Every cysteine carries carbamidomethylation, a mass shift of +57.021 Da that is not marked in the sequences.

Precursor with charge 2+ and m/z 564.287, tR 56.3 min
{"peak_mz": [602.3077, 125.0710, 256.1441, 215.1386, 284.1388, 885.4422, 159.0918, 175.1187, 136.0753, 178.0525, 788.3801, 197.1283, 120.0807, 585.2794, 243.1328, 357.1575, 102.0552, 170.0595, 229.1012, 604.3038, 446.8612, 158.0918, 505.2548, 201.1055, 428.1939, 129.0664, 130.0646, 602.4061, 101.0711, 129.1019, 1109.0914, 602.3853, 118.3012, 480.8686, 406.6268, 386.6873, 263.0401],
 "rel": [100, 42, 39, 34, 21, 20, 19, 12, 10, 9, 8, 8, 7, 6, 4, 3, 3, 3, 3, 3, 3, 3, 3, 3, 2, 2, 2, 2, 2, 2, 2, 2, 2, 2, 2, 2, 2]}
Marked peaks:
* 101.0711 = Q immonium
* 102.0552 = a_1
* 158.0918 = y_1-NH3
* 159.0918 = W immonium
* 175.1187 = y_1
* 201.1055 = int. PM-CO
* 215.1386 = a_2
* 229.1012 = int. PM
* 243.1328 = b_2
* 256.1441 = int. PW-CO
* 284.1388 = int. PW
* 357.1575 = int. PMQ
* 428.1939 = int. PMQA
* 505.2548 = y_4
* 585.2794 = y_5-NH3
* 602.3077 = y_5
* 788.3801 = y_6
* 885.4422 = y_7
Match: ELPWPMQAR, confident, 99%
PTMs: none
Bond coverage: 5 of 8
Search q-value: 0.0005
Protein: Voltage-gated chloride channel TMC4 (TMC4, Q7Z404)
Organism: Homo sapiens
Residues whose order the peaks leave open: E1-L2, M6-A8

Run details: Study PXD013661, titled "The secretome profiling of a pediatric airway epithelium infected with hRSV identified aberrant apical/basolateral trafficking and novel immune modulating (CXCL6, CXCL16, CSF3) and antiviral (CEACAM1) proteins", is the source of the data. The sample was taken from Homo sapiens. The sample: material: well-differentiated pediatric bronchial epithelial cell culture secretome; time: 96 hours post-infection. Protease for the digest: trypsin. Acquisition: HCD on Q Exactive.